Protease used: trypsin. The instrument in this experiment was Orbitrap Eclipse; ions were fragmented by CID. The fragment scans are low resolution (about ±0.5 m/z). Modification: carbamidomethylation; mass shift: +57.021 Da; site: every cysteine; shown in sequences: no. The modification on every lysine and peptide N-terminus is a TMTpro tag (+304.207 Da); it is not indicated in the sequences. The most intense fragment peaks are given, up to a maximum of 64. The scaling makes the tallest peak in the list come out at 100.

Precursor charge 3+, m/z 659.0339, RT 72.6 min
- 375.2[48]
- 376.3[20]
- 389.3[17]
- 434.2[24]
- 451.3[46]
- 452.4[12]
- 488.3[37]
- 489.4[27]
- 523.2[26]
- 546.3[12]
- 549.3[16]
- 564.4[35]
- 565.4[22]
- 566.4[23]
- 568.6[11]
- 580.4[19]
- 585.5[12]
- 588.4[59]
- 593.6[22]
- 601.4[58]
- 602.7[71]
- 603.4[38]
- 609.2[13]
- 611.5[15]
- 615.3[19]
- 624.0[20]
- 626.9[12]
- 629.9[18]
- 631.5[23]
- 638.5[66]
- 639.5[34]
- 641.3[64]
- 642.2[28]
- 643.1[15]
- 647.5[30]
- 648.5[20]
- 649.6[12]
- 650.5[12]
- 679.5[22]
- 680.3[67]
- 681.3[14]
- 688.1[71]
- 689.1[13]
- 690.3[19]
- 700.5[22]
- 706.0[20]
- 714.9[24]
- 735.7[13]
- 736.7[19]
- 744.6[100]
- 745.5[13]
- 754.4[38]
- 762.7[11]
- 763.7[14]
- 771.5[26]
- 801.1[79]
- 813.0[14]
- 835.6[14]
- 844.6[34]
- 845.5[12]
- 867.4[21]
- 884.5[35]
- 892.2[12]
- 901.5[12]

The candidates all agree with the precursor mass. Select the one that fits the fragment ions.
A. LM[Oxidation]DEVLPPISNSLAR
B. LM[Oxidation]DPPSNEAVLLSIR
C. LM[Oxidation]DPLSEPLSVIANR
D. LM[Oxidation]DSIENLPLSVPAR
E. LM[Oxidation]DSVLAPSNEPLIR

Result: B, LM[Oxidation]DPPSNEAVLLSIR. Matching b and y ions: 5 for A, 9 for B, 4 for C, 5 for D and 4 for E.

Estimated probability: 0.99
Annotation:
375.2  y(3)
488.3  y(4)
601.4  y(5)
700.5  y(6)
771.5  y(7)
706.0  y(13) 2+
680.3  b(3)
602.7  b(8) 2+
638.5  b(9) 2+
688.1  b(10) 2+
744.6  b(11) 2+
801.1  b(12) 2+
844.6  b(13) 2+
681.3  b(3) iso1